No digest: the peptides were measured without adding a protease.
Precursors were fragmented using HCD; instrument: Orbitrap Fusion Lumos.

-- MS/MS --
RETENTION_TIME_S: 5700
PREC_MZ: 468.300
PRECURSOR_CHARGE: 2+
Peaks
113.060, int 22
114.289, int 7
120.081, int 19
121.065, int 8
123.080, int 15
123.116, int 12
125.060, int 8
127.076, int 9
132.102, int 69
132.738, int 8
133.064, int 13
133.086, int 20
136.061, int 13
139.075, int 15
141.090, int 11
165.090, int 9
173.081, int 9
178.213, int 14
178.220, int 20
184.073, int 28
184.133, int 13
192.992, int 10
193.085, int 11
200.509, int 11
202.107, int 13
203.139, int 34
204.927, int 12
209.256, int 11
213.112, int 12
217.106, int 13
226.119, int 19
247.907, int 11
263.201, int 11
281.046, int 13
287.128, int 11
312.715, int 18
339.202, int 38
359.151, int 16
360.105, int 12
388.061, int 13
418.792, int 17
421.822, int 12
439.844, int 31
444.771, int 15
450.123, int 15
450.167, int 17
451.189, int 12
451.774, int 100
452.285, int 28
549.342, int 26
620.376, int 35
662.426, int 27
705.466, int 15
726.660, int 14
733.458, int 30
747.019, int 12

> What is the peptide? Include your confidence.
LPQLPLAAL
Reliability: 0.90
Competing matches: LPAPGLALAL (0.05)
More than one peptide fits the precursor and some of the fragments.

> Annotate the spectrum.
- y1, 132.10
- y2, 203.14
- b3, 339.20
- b4, 452.29
- b5, 549.34
- int(PQLPLA), 620.38
- b6, 662.43
- a7, 705.47
- b7, 733.46

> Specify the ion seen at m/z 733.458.
mz=733.458; ion=b7; description=the first 7 residues (LPQLPLA), charge 1+